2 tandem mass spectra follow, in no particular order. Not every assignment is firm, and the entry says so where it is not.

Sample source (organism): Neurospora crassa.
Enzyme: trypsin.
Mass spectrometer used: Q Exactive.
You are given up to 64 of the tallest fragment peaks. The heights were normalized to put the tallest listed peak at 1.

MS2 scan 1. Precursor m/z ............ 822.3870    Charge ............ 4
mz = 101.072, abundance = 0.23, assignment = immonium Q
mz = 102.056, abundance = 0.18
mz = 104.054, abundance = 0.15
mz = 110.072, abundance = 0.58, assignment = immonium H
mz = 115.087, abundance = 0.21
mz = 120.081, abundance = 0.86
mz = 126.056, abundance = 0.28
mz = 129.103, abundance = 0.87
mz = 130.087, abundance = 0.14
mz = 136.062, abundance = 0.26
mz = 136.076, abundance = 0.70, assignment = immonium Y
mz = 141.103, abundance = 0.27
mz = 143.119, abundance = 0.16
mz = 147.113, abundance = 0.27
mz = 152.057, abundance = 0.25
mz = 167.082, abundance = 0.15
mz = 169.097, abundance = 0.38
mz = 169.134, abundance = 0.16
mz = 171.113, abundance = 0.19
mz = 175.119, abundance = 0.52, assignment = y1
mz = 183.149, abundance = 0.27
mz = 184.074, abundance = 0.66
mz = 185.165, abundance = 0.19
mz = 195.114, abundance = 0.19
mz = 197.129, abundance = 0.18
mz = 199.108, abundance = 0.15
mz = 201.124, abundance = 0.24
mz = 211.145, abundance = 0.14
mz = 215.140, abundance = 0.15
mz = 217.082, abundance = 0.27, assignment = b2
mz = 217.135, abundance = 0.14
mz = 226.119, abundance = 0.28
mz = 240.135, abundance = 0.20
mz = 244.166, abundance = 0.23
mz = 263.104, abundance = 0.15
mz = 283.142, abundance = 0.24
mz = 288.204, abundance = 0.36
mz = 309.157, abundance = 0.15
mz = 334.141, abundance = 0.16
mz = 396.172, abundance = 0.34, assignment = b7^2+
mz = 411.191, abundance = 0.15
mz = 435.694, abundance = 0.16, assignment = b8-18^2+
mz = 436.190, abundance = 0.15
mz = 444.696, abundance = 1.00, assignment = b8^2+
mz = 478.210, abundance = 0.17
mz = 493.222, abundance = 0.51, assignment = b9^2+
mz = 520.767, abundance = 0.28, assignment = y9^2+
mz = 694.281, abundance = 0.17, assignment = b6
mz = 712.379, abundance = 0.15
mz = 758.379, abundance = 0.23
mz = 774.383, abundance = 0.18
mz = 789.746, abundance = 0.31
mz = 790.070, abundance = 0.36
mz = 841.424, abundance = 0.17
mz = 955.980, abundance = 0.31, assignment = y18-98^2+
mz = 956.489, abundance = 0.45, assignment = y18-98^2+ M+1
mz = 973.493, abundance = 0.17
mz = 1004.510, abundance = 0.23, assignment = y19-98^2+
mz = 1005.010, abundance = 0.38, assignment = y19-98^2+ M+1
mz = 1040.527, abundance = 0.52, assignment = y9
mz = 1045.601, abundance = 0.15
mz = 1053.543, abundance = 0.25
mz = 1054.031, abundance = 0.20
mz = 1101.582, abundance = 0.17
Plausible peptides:
#1 TDPDHQPPPPPPPPQSAIS[Phospho]AHPPYNLHGSR picked at isotope +2 (60%)
#2 TDPDHQPPPPPPPPQS[Phospho]AISAHPPYNLHGSR picked at isotope +2 (30%)

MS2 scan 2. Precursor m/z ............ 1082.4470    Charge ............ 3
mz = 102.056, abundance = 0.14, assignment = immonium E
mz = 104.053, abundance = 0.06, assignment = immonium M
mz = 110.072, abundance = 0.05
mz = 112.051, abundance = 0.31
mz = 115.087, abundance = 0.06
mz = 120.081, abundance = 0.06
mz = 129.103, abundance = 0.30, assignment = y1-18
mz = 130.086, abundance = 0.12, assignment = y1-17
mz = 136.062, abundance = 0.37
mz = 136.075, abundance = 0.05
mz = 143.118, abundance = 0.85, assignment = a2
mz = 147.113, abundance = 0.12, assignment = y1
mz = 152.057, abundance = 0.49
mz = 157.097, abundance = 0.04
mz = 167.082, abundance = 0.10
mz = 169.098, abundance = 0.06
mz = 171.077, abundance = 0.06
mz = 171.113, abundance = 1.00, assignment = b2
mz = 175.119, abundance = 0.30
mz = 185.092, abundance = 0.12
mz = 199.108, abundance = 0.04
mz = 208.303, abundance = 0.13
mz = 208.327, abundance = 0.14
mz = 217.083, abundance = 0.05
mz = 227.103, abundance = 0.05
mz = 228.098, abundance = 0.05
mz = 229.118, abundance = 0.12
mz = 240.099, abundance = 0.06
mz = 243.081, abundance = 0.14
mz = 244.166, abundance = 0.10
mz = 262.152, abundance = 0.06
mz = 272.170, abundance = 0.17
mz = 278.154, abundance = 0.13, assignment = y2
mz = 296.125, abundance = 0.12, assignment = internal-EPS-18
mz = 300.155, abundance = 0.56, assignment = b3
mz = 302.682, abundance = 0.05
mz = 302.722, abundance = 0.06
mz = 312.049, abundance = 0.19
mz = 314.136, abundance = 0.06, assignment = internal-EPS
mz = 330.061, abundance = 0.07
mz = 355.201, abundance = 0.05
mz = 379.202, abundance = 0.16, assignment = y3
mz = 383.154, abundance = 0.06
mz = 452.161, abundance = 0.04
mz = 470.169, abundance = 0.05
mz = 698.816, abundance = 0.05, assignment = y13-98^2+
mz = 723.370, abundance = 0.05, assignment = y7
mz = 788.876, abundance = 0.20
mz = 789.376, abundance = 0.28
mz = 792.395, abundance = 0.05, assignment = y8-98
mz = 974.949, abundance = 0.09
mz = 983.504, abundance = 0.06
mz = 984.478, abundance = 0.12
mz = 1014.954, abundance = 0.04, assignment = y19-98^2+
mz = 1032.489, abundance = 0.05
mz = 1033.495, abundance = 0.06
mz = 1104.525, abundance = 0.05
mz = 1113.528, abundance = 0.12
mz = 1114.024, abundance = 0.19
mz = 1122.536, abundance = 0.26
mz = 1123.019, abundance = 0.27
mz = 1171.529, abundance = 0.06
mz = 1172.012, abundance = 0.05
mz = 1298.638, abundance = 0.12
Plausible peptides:
#1 AVEMGSTEPSESISESEPS[Phospho]RPSS[Phospho]SSGLTMK picked at isotope +1 (40%)
#2 AVEMGSTEPSESISESEPSRPS[Phospho]S[Phospho]SSGLTMK picked at isotope +1 (20%)
#3 AVEMGSTEPSESISESEPS[Phospho]RPS[Phospho]SSSGLTMK picked at isotope +1 (5%)